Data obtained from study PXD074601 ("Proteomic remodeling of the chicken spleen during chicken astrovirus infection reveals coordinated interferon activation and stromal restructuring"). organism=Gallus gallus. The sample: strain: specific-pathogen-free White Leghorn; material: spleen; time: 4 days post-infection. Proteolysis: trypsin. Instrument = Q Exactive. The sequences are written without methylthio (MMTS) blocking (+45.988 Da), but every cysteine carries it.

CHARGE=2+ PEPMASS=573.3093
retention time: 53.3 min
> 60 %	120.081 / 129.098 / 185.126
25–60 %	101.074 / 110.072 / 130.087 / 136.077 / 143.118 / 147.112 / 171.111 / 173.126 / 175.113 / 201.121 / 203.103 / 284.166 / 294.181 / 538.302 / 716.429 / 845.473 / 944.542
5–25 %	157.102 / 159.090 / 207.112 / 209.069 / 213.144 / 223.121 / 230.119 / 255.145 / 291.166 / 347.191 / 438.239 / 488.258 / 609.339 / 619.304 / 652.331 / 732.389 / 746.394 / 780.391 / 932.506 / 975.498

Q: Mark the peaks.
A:
147.112 y1
294.181 y2
538.302 y4
609.339 y5
746.394 y6
975.498 y8
488.258 y8^2
171.111 b2
130.087 y1-NH3
143.118 a2
110.072 imm H
120.081 imm F

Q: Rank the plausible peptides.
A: AVTQHAPFFK
Confidence: secure

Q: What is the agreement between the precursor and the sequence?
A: The m/z calculates to 573.3087, so the error is +1.0 ppm.

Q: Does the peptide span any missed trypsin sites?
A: No missed cleavages.

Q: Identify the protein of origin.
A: Thioredoxin-dependent peroxide reductase, mitochondrial (PRDX3, A0A8V0XEE4), residues 94 to 103.

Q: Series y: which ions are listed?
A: y1, y2, y4, y5, y6 and y8.